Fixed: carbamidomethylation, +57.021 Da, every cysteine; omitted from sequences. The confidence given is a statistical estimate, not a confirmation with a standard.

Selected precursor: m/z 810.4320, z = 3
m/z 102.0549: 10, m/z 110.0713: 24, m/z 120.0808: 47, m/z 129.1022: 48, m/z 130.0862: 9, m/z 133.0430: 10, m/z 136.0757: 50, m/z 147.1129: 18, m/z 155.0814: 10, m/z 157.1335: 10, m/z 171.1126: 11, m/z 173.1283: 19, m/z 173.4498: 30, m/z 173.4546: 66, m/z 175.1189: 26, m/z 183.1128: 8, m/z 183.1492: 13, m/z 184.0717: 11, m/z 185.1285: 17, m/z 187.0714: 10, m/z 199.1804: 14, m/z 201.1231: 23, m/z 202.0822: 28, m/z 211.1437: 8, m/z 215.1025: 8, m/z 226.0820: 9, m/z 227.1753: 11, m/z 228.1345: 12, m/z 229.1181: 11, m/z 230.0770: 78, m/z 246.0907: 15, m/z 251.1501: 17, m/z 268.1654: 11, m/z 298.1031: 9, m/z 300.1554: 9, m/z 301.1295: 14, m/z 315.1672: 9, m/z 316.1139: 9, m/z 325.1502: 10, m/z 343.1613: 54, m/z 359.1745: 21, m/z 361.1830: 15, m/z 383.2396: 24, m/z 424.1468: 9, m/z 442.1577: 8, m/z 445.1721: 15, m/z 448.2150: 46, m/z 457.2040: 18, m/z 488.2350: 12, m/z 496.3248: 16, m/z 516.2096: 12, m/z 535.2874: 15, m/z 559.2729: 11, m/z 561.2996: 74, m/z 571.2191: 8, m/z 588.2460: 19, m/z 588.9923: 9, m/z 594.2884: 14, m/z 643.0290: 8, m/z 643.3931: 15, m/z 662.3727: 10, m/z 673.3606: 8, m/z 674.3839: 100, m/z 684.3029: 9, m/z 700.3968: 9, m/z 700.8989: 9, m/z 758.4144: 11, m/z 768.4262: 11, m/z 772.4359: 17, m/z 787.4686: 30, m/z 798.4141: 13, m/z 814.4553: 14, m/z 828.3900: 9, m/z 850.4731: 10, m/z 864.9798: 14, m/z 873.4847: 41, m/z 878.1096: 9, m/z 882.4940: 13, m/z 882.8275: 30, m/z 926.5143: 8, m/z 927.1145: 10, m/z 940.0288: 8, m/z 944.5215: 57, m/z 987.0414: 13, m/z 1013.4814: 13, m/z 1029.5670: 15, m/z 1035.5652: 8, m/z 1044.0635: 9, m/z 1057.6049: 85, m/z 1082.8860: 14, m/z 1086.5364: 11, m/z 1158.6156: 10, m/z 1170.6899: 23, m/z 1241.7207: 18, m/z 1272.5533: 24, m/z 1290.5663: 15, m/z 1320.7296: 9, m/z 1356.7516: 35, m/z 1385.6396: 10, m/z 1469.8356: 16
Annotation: y1 147.1129 | y3 383.2396 | y4 496.3248 | y5 643.3931 | y6 772.4359 | y7 873.4847 | y8 944.5215 | y9 1057.6049 | y10 1170.6899 | y11 1241.7207 | y12 1356.7516 | y13 1469.8356 | y16^2+ 864.9798 | y18^2+ 987.0414 | y19^2+ 1044.0635 | b2 230.0770 | b3 343.1613 | b4 457.2040 | b5 588.2460 | y1-H2O 129.1022 | y1-NH3 130.0862 | y8-H2O 926.5143 | b3-H2O 325.1502 | b5-NH3 571.2191 | b6-NH3 684.3029 | a2 202.0822 | a3 315.1672 | int. ALD 300.1554 | int. LNM 359.1745 | E immonium 102.0549 | H immonium 110.0713 | F immonium 120.0808
Interpretation: NDLNMLSTALDAILATEFLHVK - 99%
Chemical formula: C108H177N27O34S
Theoretical neutral mass: 2428.2672 Da
Precursor error: +2.9 ppm
Intensity explained: 41%
Order not shown by the fragments: N1-D2, S7-A9, H20-V21

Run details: Organisms in this study: Sulfurospirillum multivorans and Sulfurospirillum cavolei NBRC 109482. Sample conditions: material: cells; extract: crude extract, short SDS gel cleanup. The digesting enzyme was trypsin. Measured on Orbitrap Fusion (HCD).